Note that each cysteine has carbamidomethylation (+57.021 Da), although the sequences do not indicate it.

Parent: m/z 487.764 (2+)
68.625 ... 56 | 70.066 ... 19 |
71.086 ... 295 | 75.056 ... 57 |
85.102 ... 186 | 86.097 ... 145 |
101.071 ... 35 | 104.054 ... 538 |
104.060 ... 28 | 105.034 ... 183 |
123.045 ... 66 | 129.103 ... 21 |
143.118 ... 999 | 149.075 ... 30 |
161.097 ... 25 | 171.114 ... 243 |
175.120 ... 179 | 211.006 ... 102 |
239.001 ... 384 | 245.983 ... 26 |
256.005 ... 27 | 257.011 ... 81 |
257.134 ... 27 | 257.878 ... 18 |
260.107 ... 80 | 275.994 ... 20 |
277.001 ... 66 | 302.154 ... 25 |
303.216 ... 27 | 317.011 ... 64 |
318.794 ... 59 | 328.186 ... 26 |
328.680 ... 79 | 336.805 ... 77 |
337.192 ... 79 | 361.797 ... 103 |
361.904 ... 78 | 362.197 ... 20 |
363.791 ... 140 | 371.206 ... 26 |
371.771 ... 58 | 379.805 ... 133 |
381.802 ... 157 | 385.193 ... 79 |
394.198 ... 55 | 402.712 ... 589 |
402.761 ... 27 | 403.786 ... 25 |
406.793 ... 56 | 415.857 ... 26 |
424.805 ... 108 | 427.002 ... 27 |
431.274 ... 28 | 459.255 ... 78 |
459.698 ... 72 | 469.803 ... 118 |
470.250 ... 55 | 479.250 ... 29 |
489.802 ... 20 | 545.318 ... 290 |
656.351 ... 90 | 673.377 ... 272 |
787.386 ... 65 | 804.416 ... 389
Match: GIMQNQKR 0.99
Modified residues: none
Elemental formula: C39H71N15O12S
Calculated mass: 973.5127 Da
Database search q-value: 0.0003
Fragment annotation: 175.120 y1, 303.216 y2, 431.274 y3, 545.318 y4, 673.377 y5, 337.192 y5++, 804.416 y6, 402.712 y6++, 459.255 y7++, 171.114 b2, 302.154 b3, 656.351 y5-NH3, 328.680 y5-NH3++, 787.386 y6-NH3, 394.198 y6-NH3++, 143.118 a2, 479.250 precursor-NH3++, 260.107 int(MQ), 371.206 int(NQK), 86.097 imm(L/I), 101.071 imm(Q), 104.054 imm(M)

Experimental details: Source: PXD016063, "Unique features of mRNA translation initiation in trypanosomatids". Species listed for the study: Leishmania tarentolae and Trypanosoma cruzi strain CL Brener. Protease: trypsin. The instrument was Q Exactive.